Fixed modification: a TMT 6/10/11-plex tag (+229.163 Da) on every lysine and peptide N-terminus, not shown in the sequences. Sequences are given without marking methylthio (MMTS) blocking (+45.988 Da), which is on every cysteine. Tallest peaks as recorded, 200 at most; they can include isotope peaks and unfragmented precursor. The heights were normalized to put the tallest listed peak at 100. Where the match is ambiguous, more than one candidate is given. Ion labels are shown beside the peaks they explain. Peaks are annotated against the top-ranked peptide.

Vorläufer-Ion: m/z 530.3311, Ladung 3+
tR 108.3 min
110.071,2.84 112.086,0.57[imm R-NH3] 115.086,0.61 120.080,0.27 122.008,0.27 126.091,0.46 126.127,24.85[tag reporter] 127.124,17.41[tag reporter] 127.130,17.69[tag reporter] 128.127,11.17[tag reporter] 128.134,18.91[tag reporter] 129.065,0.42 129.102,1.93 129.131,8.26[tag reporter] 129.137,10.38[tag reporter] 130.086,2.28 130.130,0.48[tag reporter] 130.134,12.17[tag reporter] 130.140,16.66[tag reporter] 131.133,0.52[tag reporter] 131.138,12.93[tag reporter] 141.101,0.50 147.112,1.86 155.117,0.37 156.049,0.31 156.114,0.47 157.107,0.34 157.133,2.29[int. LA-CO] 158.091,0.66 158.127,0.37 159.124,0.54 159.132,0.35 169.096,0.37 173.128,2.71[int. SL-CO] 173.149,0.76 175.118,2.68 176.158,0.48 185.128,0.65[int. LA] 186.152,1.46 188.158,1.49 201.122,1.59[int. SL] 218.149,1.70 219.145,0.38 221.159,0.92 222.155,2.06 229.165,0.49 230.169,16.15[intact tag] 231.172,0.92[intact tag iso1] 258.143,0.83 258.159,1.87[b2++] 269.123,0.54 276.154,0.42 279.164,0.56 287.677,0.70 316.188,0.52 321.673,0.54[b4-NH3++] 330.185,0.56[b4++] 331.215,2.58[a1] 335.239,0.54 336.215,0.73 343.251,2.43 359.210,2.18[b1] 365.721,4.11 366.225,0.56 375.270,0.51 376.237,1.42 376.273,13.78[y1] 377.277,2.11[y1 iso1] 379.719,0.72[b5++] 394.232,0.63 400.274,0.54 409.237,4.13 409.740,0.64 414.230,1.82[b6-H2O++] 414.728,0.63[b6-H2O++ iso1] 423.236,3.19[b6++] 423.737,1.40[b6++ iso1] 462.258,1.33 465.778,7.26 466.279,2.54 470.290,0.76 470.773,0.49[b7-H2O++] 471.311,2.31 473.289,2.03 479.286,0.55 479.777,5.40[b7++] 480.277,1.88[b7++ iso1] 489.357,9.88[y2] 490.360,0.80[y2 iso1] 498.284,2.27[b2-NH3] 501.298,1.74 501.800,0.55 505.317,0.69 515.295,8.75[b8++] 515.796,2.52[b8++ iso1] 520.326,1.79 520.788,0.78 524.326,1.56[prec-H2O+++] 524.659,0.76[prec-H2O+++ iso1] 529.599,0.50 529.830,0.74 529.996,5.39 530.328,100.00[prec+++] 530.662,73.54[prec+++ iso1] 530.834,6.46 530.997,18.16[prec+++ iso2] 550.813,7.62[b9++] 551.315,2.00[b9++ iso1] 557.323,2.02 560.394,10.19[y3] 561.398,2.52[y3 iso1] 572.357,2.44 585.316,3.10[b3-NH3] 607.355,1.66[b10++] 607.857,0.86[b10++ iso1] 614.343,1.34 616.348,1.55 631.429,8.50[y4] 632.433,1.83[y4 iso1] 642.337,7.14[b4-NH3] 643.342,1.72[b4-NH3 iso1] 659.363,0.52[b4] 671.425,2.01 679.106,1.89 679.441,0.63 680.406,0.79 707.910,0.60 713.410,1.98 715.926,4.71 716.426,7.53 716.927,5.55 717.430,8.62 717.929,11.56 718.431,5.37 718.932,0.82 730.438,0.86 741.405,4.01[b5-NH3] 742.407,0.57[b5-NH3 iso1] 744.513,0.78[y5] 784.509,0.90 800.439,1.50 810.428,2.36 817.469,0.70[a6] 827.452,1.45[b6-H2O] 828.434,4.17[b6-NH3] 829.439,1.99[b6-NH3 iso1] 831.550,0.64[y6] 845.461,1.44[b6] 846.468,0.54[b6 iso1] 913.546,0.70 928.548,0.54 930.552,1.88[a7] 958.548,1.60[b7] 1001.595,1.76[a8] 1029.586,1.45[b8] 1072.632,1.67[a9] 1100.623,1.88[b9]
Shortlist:
1) ERSGVSLAALK (confidence 0.99)
Modified residues: only the fixed ones
Intensity explained: 77%
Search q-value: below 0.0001
Order not fixed by the main ion series: S3-G4

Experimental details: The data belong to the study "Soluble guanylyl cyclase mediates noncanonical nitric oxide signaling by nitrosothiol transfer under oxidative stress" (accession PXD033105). The study covers Mus musculus and Rattus norvegicus. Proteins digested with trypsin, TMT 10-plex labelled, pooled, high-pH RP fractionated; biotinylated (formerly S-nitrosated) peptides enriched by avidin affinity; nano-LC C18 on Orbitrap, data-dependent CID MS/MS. Proteins were cut into peptides with trypsin. Instrument: Q Exactive HF.